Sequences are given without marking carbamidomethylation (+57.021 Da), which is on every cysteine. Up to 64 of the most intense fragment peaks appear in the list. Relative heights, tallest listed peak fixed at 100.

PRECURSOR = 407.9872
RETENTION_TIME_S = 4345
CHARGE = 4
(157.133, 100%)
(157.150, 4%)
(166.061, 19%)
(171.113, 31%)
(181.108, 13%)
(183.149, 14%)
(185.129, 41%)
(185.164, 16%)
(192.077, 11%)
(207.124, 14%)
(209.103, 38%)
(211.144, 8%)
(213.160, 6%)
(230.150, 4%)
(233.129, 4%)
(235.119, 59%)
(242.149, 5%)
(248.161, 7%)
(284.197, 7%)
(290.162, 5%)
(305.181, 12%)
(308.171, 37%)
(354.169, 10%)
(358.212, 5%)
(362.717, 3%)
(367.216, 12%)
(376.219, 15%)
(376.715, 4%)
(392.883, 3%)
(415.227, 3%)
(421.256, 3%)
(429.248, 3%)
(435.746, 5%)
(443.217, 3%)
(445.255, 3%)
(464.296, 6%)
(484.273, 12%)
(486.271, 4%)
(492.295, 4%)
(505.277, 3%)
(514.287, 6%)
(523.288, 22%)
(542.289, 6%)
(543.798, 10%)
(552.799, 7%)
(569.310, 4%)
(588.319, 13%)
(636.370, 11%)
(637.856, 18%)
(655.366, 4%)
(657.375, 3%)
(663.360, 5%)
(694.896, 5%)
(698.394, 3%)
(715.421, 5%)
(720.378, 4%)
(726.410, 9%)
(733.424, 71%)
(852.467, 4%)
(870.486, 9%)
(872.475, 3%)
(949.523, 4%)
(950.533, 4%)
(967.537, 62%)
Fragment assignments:
- LA-CO internal, 157.13
- b(2)+, 171.11
- AH-CO internal, 181.11
- PL-CO internal, 183.15
- LA internal, 185.13
- LV-CO internal, 185.16
- HP-CO internal, 207.12
- AH internal, 209.10
- PL internal, 211.14
- LV internal, 213.16
- y(2)-H2O+, 230.15
- HP internal, 235.12
- b(3)+, 242.15
- y(2)+, 248.16
- ALV internal, 284.20
- y(3)+, 305.18
- VAH internal, 308.17
- y(4)-H2O+, 358.21
- y(7)++, 367.22
- y(4)+, 376.22
- LVAH internal, 421.26
- PLFA internal, 429.25
- y(8)++, 435.75
- AHPH internal, 443.22
- PHPL internal, 445.26
- y(9)++, 484.27
- PLFAG internal, 486.27
- y(5)-H2O+, 505.28
- y(5)+, 523.29
- y(10)-H2O++, 543.80
- y(10)++, 552.80
- y(11)++, 588.32
- y(6)+, 636.37
- y(12)++, 637.86
- PHPLFA internal, 663.36
- y(7)-H2O+, 715.42
- y(7)+, 733.42
- y(8)-H2O+, 852.47
- y(8)+, 870.49
- y(9)-H2O+, 949.52
- y(9)-H2O+ M+1, 950.53
- y(9)+, 967.54
Interpretation: GLALVAHPHPLFAGTK
Confidence: near certain, 99%
Mods: none
Formula: C77H121N21O18
Calculated monoisotopic mass: 1627.9198 Da
Mass error: -0.1 ppm
Explained intensity: 86%
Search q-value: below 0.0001
Neutral mass: 1627.920 Da

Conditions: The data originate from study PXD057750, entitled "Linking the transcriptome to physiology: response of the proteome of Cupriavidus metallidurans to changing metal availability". Biological source: Cupriavidus metallidurans CH34. Proteins were proteolysed with trypsin. Mass spectrometer: Orbitrap Exploris 480. Fragmentation method: HCD.